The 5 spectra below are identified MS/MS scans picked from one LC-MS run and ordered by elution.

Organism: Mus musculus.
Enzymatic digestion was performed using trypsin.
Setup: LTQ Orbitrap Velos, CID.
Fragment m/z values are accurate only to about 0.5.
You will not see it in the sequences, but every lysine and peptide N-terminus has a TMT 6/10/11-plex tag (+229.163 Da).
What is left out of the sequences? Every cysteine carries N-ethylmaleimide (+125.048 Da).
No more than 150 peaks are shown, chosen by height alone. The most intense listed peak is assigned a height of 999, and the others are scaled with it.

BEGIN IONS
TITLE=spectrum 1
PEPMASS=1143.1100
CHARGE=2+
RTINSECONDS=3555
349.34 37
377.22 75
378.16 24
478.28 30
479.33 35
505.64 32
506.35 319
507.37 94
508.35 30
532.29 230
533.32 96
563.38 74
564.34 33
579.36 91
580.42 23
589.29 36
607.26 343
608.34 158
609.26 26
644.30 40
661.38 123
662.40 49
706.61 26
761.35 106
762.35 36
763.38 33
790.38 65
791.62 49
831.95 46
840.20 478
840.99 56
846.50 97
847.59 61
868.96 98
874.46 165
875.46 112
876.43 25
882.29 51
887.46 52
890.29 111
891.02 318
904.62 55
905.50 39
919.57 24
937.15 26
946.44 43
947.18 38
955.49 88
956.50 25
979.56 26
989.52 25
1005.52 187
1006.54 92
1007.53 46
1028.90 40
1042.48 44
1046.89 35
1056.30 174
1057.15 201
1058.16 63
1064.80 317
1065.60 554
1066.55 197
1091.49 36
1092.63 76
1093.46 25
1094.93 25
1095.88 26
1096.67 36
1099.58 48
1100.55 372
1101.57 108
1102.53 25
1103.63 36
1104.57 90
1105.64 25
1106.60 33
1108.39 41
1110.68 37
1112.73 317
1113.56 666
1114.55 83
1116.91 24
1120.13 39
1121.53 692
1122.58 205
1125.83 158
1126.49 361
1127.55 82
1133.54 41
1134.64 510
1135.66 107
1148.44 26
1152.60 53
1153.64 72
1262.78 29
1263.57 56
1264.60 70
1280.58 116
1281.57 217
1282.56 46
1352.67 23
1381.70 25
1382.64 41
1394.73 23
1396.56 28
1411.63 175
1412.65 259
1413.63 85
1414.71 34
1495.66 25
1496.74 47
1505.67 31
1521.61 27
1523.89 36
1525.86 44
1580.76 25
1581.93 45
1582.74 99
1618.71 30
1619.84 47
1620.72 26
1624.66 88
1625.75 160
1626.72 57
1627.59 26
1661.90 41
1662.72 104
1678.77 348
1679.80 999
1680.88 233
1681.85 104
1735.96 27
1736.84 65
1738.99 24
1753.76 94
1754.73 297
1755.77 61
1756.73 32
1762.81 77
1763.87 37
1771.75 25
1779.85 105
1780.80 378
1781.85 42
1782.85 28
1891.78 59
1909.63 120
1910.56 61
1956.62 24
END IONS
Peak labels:
* 532.29 = y2+ +KR
* 661.38 = y3+ +E
* 790.38 = y4+ +E
* 1152.60 = y7+ +FTN
* 1411.63 = y9+ +MQ
* 1678.77 = y12+ +PGI
* 840.20 = y12++
* 1779.85 = y13+ +T
* 890.29 = y13++
* 377.22 = b1+ +F
* 506.35 = b2+ +E
* 607.26 = b3+ +T
* 761.35 = b5+ +PG
* 874.46 = b6+ +I
* 1133.54 = b8+ +MQ
* 1381.70 = b10+ +FT
* 1495.66 = b11+ +N
* 1624.66 = b12+ +E
* 1753.76 = b13+ +E
* 644.30 = y3-NH3+
* 887.46 = y5-NH3+
* 1394.73 = y9-NH3+
* 1762.81 = y13-NH3+
* 589.29 = b3-H2O+
* 1736.84 = b13-NH3+
* 478.28 = a2+
* 579.36 = a3+
* 846.50 = a6+
* 1005.52 = y6+ or b7+
* 1280.58 = y8+ or b9+
* 378.16 = b1+ isotope
* 507.37 = b2+ isotope
* 533.32 = y2+ isotope
* 608.34 = b3+ isotope
* 662.40 = y3+ isotope
* 762.35 = b5+ isotope
* 875.46 = b6+ isotope
* 1763.87 = y13-NH3+ isotope
Proposed sequence: FETPGIMQFTNEEKR, probability 99%
Formula: C96[13C]8H163N23[15N]2O30S | Intensity explained: 27% | Neutral mass: 2284.205 Da | Residues the ladder does not order: P4-G5, M7-Q8, F9-T10, K14-R15

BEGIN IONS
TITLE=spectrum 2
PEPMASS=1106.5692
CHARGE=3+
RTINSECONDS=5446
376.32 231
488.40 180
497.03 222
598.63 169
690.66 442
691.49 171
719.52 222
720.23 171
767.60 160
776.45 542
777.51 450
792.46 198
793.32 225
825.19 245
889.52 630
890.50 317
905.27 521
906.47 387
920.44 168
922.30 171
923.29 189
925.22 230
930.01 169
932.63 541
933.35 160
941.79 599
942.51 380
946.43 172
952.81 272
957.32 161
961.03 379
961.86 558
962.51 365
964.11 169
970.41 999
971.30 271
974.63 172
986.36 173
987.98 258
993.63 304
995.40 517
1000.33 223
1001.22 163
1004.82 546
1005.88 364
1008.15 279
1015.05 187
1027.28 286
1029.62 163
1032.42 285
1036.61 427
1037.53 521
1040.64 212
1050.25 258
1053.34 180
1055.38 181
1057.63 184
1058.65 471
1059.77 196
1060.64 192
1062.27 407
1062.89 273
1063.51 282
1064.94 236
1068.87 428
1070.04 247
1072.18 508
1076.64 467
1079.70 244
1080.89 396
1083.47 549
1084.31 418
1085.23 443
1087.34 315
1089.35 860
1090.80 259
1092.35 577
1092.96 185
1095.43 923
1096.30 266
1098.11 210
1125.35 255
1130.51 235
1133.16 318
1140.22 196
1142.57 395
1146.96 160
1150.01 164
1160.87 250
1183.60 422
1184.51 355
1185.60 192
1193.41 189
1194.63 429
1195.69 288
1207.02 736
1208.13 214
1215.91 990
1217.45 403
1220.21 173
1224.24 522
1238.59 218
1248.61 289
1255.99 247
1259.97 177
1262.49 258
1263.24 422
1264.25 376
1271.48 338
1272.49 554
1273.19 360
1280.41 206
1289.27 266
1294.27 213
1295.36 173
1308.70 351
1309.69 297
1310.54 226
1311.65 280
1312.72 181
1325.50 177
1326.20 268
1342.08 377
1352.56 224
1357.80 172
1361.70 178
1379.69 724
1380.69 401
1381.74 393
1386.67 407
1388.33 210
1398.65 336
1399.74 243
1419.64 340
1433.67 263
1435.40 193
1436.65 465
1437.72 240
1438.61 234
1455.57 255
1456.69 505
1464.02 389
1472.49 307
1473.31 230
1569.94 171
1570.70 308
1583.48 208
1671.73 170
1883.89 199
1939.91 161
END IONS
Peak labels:
* 376.32 = y1+ +K
* 776.45 = y4+ +CTA
* 889.52 = y5+ +I
* 1036.61 = y6+ +F
* 1183.60 = y7+ +F
* 1311.65 = y8+ +Q
* 1398.65 = y9+ +S
* 1455.57 = y10+ +G
* 1569.94 = y11+ +N
* 941.79 = y14++ +PNT
* 970.41 = y15++ +G
* 1062.89 = y17++ +NA
* 1098.11 = y18++ +A
* 1207.02 = y20++ +SM
* 792.46 = b6+
* 1194.63 = b10+
* 1308.70 = b11+ +N
* 1379.69 = b12+ +A
* 690.66 = b12++
* 767.60 = b14++ +GP
* 1271.48 = b23++
* 1361.70 = b12-H2O+
* 1436.65 = b13+ or b25++
* 890.50 = y5+ isotope
* 1184.51 = y7+ isotope
* 1195.69 = b10+ isotope
* 1309.69 = b11+ isotope
* 1312.72 = y8+ isotope
* 1380.69 = b12+ isotope
* 1399.74 = y9+ isotope
Proposed sequence: HTGPGILSMANAGPNTNGSQFFICTAK, probability 99%
Formula: C140[13C]8H231N37[15N]2O43S2 | Intensity explained: 24% | Neutral mass: 3316.686 Da | Residues the ladder does not order: H1-I6, S8-M9, N15-T16, C24-A26

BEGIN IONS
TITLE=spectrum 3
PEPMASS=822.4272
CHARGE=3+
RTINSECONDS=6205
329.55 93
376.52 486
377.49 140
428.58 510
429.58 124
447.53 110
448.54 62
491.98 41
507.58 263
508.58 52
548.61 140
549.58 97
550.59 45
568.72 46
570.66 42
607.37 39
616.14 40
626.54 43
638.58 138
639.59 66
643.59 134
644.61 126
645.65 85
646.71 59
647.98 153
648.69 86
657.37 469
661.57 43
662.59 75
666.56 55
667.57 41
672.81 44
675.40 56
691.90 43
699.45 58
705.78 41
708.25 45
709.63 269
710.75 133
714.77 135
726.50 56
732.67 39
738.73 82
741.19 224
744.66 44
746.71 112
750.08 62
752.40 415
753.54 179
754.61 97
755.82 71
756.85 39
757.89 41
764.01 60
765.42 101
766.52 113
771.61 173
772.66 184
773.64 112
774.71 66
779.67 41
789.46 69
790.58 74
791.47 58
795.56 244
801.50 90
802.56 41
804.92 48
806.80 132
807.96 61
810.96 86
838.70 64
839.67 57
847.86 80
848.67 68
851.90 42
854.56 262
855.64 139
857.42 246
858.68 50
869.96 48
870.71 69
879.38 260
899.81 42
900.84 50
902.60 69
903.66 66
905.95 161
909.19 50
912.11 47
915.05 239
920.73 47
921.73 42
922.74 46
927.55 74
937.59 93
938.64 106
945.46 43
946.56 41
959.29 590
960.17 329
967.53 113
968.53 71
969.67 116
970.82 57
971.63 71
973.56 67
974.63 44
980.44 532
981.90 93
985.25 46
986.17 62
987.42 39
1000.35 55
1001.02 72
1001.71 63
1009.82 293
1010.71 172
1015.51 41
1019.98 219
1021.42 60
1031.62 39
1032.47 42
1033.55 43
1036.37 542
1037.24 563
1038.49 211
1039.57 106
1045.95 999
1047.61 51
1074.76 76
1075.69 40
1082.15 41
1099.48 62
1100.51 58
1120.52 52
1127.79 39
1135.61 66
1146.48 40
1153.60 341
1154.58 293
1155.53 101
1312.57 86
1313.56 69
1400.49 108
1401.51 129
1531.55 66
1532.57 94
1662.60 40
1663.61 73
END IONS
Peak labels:
* 376.52 = y1+ +K
* 638.58 = y3+ +MM
* 854.56 = y5+ +TD
* 967.53 = y6+ +L
* 714.77 = y10++
* 879.38 = y13++ +PMT
* 922.74 = y14++ +S
* 1019.98 = y16++ +PP
* 329.55 = b1+ +V
* 428.58 = b2+ +V
* 709.63 = b5+ +PPS
* 937.59 = b7+ +PM
* 1153.60 = b9+ +TD
* 857.42 = b14++
* 980.44 = b16++ +DM
* 1045.95 = b17++ +M
* 741.19 = b12-H2O++
* 507.58 = y2+ or b3-H2O+
* 806.80 = b13++ or b6+
* 377.49 = y1+ isotope
* 429.58 = b2+ isotope
* 639.59 = y3+ isotope
* 710.75 = b5+ isotope
* 855.64 = y5+ isotope
* 968.53 = y6+ isotope
* 1154.58 = b9+ isotope
Proposed sequence: VVPPSPMTDPTM[+15.9949]LTDMMK, probability 99%
Formula: C101[13C]8H183N21[15N]2O32S4 | Intensity explained: 35% | Neutral mass: 2464.260 Da | Residues the ladder does not order: P6-M7, P10-M12

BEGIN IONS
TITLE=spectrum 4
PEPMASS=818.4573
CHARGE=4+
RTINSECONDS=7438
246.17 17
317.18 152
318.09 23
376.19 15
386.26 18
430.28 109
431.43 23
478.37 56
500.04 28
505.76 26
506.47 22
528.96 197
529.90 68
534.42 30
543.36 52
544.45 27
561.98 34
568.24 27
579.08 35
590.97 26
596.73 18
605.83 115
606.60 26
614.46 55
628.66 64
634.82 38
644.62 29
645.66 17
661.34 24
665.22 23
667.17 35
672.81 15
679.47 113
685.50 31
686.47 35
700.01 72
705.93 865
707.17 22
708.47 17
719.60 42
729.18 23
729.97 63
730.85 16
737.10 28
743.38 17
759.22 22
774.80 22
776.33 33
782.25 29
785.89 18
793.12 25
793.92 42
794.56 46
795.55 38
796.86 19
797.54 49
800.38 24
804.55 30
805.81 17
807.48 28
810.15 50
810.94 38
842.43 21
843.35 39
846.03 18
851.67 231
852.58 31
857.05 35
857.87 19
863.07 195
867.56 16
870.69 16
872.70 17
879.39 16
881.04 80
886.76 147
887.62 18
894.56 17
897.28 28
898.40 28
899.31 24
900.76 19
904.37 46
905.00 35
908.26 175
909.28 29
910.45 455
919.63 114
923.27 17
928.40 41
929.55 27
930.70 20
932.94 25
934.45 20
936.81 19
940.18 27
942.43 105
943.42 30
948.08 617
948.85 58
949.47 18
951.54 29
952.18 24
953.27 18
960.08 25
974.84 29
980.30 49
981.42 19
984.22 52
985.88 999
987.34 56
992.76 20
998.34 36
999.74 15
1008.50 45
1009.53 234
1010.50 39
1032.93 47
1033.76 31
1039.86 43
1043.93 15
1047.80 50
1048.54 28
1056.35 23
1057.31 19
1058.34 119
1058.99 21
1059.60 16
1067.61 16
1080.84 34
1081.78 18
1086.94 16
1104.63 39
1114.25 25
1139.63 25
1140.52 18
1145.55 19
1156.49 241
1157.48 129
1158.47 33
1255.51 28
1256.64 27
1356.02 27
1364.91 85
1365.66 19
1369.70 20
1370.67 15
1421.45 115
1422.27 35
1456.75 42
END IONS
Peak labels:
* 317.18 = y3+ +AAR
* 430.28 = y4+ +I
* 543.36 = y5+ +L
* 614.46 = y6+ +A
* 928.40 = y9+ +NEA
* 1156.49 = y10+ +C
* 1255.51 = y11+ +V
* 1456.75 = y13+ +SN
* 528.96 = b6++
* 605.83 = b8++ +PG
* 679.47 = b9++ +F
* 851.67 = b13++
* 908.26 = b14++ +I
* 1058.34 = b17++ +SNV
* 1364.91 = b22++
* 1421.45 = b23++ +L
* 942.43 = b15-H2O++
* 910.45 = y9-H2O+ or b22+++
* 431.43 = y4+ isotope
* 929.55 = y9+ isotope
* 1157.48 = y10+ isotope
* 1256.64 = y11+ isotope
Proposed sequence: KLAALTPGFTGADISNVCNEAALIAAR, probability 99%
Formula: C139[13C]8H242N36[15N]2O43S | Intensity explained: 28% | Neutral mass: 3269.800 Da | Residues the ladder does not order: K1-T6, P7-G8, T10-D13, S15-N16, N19-A21, A25-R27

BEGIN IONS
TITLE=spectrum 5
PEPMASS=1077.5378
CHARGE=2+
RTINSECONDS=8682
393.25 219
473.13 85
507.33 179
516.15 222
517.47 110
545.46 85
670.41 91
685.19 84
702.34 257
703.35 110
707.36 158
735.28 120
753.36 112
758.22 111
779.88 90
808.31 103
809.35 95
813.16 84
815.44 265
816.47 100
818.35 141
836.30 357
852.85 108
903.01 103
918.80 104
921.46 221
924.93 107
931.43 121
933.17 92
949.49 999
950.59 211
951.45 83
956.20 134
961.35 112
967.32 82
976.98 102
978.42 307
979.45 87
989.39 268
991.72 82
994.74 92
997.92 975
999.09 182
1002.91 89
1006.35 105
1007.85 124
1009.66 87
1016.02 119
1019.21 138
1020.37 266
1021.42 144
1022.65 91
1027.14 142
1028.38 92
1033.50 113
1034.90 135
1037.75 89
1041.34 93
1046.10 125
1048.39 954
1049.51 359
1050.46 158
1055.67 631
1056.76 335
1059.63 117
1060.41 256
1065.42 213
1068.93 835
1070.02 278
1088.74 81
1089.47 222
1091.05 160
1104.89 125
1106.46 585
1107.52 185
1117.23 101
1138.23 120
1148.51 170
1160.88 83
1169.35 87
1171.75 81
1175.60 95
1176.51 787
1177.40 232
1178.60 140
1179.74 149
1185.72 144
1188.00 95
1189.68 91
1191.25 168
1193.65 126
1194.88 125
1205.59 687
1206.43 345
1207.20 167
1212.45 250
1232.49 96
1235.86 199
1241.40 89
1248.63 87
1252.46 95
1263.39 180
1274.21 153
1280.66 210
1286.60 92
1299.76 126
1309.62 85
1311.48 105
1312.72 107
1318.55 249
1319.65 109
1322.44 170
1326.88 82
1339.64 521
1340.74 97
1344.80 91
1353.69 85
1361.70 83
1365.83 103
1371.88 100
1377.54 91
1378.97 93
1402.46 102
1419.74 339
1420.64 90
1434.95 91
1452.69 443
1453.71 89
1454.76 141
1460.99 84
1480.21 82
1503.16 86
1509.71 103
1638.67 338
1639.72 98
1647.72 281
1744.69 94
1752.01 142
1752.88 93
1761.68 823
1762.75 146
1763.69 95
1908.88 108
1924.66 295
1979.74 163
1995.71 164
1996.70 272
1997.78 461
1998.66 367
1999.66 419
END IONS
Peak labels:
* 516.15 = y3+ +LCR
* 702.34 = y5+ +GE
* 815.44 = y6+ +I
* 978.42 = y7+ +Y
* 1106.46 = y8+ +Q
* 1205.59 = y9+ +V
* 1318.55 = y10+ +I
* 1419.74 = y11+ +T
* 1647.72 = y12+ +C
* 1761.68 = y13+ +N
* 393.25 = b1+ +Y
* 507.33 = b2+ +N
* 735.28 = b3+ +C
* 836.30 = b4+ +T
* 949.49 = b5+ +I
* 1048.39 = b6+ +V
* 1176.51 = b7+ +Q
* 1339.64 = b8+ +Y
* 1452.69 = b9+ +I
* 1509.71 = b10+ +G
* 1638.67 = b11+ +E
* 685.19 = y5-NH3+
* 961.35 = y7-NH3+
* 1089.47 = y8-NH3+
* 1744.69 = y13-NH3+
* 818.35 = b4-H2O+
* 931.43 = b5-H2O+
* 707.36 = a3+
* 808.31 = a4+
* 921.46 = a5+
* 1068.93 = prec-H2O++
* 703.35 = y5+ isotope
* 816.47 = y6+ isotope
* 950.59 = b5+ isotope
* 979.45 = y7+ isotope
* 1049.51 = b6+ isotope
* 1107.52 = y8+ isotope
* 1177.40 = b7+ isotope
* 1206.43 = y9+ isotope
* 1319.65 = y10+ isotope
* 1340.74 = b8+ isotope
* 1420.64 = y11+ isotope
* 1453.71 = b9+ isotope
* 1639.72 = b11+ isotope
* 1762.75 = y13+ isotope
Proposed sequence: YNCTIVQYIGELCR, probability 99%
Formula: C93[13C]4H149N22[15N]O28S2 | Intensity explained: 46% | Neutral mass: 2153.061 Da | Residues the ladder does not order: L12-R14